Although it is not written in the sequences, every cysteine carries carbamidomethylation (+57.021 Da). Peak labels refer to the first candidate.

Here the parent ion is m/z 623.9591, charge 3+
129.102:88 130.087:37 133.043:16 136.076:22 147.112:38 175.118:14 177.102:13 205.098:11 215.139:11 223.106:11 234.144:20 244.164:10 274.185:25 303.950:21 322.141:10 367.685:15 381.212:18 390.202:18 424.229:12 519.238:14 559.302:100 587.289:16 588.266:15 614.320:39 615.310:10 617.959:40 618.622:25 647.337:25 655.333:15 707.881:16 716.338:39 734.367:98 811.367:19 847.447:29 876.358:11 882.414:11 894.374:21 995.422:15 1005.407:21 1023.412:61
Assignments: 147.112 [y1 +K] | 390.202 [y3 +NE] | 519.238 [y4 +E] | 647.337 [y5 +K] | 734.367 [y6 +S] | 367.685 [y6^2+] | 847.447 [y7 +I] | 424.229 [y7^2+] | 894.374 [b7] | 1023.412 [b8 +E] | 129.102 [y1-H2O] | 130.087 [y1-NH3] | 587.289 [b5-H2O] | 588.266 [b5-NH3] | 716.338 [b6-H2O] | 876.358 [b7-H2O] | 1005.407 [b8-H2O] | 995.422 [a8] | 617.959 [precursor-H2O^3+] | 133.043 [immonium C(cam)]
Rank 1: ETARFECEISKENEK, 99%
Elemental formula: C77H124N22O30S
Theoretical neutral mass: 1868.8574 Da
Mass error: -1.1 ppm
Intensity explained: 60%
Bonds covered: 7 of 14
Observed mass: 1868.855 Da

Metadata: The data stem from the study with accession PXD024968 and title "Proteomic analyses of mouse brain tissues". Taxon: Mus musculus. Protein digestion was performed with trypsin. How were the spectra acquired? On Q Exactive HF, using HCD.